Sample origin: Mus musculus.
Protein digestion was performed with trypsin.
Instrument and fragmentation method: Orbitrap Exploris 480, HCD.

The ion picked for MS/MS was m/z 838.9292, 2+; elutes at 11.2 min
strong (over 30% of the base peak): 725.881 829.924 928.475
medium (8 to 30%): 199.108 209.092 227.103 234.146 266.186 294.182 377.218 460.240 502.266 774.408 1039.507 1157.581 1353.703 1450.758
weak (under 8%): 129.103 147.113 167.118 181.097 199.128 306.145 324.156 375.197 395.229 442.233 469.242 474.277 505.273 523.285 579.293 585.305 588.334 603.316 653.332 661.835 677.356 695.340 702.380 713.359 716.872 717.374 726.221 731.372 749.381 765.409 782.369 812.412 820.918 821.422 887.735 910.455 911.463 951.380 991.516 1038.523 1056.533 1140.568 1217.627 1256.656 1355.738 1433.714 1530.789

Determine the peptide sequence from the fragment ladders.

A neutral mass of 1675.844 Da follows from the precursor at m/z 838.9292 with charge 2+.

y ions in order from the C-terminus, measured from water plus a proton (19.018):
y1 147.113: +128.095 = K
y2 234.146: +87.033 = S
y4 460.240: +226.094 = maybe E + P; order not shown
y5 588.334: +128.094 = K
y6 702.380: +114.046 = N
y8 928.475: +226.095 = maybe E + P; order not shown
y9 1056.533: +128.058 = Q
y10 1157.581: +101.048 = T
y11 1256.656: +99.075 = V
y12 1353.703: +97.047 = P
y13 1450.758: +97.055 = P
Beyond the last y ion, up to the whole peptide (MH+): 226.09 = maybe E + P; order not shown

The b ions, taken from the N-terminus, build up from a proton (1.007):
b2 227.103: +226.096 = maybe E + P; order not shown
b3 324.156: +97.053 = P
b ion 749.381: +425.225 = a gap (residues unknown)
b ion 1217.627: +468.246 = a gap (residues unknown)

Putting the steps together: [226.096 Da]PPVTQ[226.095 Da]NK[226.094 Da]SK. This is not a full sequence.

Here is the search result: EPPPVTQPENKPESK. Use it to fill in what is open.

- EP: calculated 226.095, observed 226.096
- PE: calculated 226.095, observed 226.095
- PE: calculated 226.095, observed 226.094
Calculated mass 1675.842 Da; observed 1675.844 Da.

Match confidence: 99%
Fragment assignments:
- 129.103: y1-H2O
- 147.113: y1
- 199.108: a2
- 209.092: b2-H2O
- 227.103: b2
- 234.146: y2
- 294.182: internal-PPV
- 306.145: b3-H2O
- 324.156: b3
- 395.229: internal-PPVT
- 442.233: y4-H2O
- 460.240: y4
- 469.242: internal-PENK
- 502.266: b5-H2O
- 523.285: internal-PPVTQ
- 579.293: y10++
- 588.334: y5
- 603.316: b6-H2O
- 677.356: y12++
- 695.340: internal-PENKPE
- 702.380: y6
- 713.359: b13-H2O++
- 716.872: y13-H2O++
- 717.374: y13-NH3++
- 725.881: y13++
- 731.372: b7-H2O
- 749.381: b7
- 765.409: y14-H2O++
- 774.408: y14++
- 829.924: precursor-H2O++
- 928.475: y8
- 1038.523: y9-H2O
- 1039.507: y9-NH3
- 1056.533: y9
- 1157.581: y10
- 1217.627: b11
- 1256.656: y11
- 1353.703: y12
- 1450.758: y13
- 1530.789: y14-NH3